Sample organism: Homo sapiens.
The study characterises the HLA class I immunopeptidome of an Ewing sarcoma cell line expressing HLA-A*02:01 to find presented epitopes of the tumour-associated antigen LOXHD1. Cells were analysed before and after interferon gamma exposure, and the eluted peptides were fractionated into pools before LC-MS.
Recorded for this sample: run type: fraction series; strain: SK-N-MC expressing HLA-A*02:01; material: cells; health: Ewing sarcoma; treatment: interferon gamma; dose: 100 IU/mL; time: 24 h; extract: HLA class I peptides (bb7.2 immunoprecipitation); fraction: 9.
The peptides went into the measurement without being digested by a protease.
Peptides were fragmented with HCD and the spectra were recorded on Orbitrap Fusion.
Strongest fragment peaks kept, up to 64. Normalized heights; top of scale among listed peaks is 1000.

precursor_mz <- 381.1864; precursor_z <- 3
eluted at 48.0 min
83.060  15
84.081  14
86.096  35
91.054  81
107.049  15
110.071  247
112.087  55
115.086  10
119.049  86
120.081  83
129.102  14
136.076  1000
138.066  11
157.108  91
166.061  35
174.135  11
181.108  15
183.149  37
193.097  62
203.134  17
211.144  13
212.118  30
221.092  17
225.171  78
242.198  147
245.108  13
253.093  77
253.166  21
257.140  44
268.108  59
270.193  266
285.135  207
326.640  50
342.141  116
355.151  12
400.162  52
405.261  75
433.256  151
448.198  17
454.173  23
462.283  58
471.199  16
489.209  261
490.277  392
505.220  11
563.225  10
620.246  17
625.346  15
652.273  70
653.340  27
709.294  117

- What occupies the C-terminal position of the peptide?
  Alanine (A)

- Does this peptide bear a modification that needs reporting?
  No, none.

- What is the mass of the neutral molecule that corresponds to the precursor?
  Using (m/z − 1.00728) × 3, the mass is 1140.537 Da.

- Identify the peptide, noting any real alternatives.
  {"RLYGYFHDA": "secure, 99%"}

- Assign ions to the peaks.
  342.141 y3+, 489.209 y4+, 245.108 y4++, 652.273 y5+, 326.640 y5++, 709.294 y6+, 355.151 y6++, 270.193 b2+, 433.256 b3+, 490.277 b4+, 653.340 b5+, 471.199 y4-H2O+, 253.166 b2-NH3+, 242.198 a2+, 405.261 a3+, 462.283 a4+, 625.346 a5+, 193.097 int(YG-CO), 221.092 int(YG), 253.093 int(HD), 257.140 int(FH-CO), 285.135 int(FH), 400.162 int(FHD), 448.198 int(YFH), 505.220 int(GYFH), 563.225 int(YFHD), 86.096 immonium L/I, 110.071 immonium H, 112.087 immonium R-NH3, 120.081 immonium F, 136.076 immonium Y

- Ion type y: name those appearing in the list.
  y3, y4, y5 and y6.

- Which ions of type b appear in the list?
  b2, b3, b4 and b5.

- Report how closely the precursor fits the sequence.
  Computed m/z 381.1857, giving +1.9 ppm error.

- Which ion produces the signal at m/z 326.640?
  Assignment for m/z 326.640: y5++, i.e. the last 5 residues (YFHDA), charge 2+.